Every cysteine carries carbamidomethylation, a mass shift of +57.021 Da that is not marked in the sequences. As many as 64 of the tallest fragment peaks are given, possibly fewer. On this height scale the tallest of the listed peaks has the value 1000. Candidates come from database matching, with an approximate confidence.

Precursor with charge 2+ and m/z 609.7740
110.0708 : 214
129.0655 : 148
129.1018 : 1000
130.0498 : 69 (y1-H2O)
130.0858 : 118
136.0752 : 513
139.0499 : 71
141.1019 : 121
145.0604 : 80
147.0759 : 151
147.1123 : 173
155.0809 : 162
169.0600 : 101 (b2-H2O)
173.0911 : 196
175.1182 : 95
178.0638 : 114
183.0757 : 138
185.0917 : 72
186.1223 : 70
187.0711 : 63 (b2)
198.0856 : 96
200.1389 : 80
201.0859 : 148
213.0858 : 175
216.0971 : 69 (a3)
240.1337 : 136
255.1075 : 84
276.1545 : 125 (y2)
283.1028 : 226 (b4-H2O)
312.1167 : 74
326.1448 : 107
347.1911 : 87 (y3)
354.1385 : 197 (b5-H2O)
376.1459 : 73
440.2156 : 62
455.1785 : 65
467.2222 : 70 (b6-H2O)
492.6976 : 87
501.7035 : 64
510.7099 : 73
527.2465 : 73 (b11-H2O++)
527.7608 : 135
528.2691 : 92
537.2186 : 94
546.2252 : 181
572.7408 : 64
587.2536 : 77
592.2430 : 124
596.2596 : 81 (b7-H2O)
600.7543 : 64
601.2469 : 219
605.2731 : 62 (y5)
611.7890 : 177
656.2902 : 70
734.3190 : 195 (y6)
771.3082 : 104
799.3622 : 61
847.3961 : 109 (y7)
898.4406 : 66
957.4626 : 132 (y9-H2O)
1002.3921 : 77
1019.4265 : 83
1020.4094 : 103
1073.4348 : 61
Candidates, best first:
1) EGGGAIEEEAKE (prob. 99%)
Mods: none
Explained intensity: 20%
Protein match: SWI/SNF complex subunit SMARCC2 (SMARCC2, Q8TAQ2)
Location: 777-788
Neutral mass: 1217.533 Da

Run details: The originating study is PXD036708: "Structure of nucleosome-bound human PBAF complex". Sampled organism(s): Homo sapiens. Cleaved with trypsin. Acquired on Q Exactive with HCD.